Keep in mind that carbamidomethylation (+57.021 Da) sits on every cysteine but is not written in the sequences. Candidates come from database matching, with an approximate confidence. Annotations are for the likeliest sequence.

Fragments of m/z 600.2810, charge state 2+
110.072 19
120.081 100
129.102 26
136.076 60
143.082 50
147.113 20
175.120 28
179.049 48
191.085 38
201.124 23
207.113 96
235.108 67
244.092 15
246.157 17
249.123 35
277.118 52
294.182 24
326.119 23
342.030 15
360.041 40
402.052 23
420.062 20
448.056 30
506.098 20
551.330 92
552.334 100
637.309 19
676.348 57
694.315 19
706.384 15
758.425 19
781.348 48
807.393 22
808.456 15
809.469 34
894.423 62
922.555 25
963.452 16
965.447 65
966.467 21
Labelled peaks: 175.12 y1 +R | 246.16 y2 +A | 676.35 y6 | 807.39 y7 +M | 894.42 y8 +S | 965.45 y9 +A | 235.11 b2 +SF | 207.11 a2 | 120.08 imm(F)
Proposed peptides:
* SFASMGMLEAR (almost certain)
Chemical formula: C50H82N14O16S2; Share of listed intensity explained: 34%; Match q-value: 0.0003; Protein: Dipeptidyl peptidase 1 (CTSC, P53634); Position in protein: 260-270; Neutral mass: 1198.547 Da; Peptide ends: one end was not made by the enzyme

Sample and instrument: Derived from Homo sapiens. Sample conditions: material: laser-microdissected kidney biopsy tissue (FFPE); clinical group: idiopathic nephrotic syndrome. Digested with trypsin. Spectra from Orbitrap Exploris 480, fragmentation method HCD.